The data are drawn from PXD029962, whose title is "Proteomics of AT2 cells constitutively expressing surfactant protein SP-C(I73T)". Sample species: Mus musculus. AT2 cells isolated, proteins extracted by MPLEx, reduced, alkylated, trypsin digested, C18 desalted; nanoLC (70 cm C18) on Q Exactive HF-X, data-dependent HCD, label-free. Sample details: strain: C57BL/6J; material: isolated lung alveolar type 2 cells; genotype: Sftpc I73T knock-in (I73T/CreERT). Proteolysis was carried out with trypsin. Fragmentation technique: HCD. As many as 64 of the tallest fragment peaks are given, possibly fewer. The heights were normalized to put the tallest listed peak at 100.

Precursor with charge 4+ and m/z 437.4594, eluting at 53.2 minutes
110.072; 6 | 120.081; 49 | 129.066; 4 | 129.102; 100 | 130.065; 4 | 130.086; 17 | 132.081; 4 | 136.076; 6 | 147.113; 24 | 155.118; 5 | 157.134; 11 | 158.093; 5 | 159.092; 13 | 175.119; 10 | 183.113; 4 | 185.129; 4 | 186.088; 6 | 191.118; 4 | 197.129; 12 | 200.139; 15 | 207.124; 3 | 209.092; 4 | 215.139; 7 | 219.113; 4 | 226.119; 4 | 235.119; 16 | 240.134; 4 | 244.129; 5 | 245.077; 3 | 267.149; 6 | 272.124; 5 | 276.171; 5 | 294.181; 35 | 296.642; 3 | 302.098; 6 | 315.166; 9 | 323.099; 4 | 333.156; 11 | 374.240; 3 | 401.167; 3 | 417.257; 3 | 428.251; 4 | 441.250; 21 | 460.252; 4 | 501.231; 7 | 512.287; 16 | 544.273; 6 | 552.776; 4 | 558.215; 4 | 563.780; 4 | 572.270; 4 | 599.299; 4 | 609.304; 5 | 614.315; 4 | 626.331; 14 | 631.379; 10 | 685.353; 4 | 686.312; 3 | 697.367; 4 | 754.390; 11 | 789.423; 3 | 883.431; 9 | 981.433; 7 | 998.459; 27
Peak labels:
175.119  y1
417.257  y3
789.423  y6
552.776  y8²⁺
158.093  y1-NH3
159.092  imm. W
Ranked matches: {"DGIEPMWEDEKNKR": "90%"}
Share of listed intensity explained: 6%
Backbone bonds with an ion: 4 of 13
Protein's organism: Mus musculus
Measured neutral mass: 1745.808 Da
Order taken from the database: D1-M6, W7-E8, D9-K11, N12-K13
Probably co-isolated: IAKDEGANAFFK, charge 3, m/z 437.56; its peaks: y1 147.113, b2 185.129, y2 294.181, b4 428.251, y3 441.250, y4 512.287, b6 614.315, y5 626.331, b7 685.353, y6 697.367, y7 754.390, y8 883.431, y9 998.459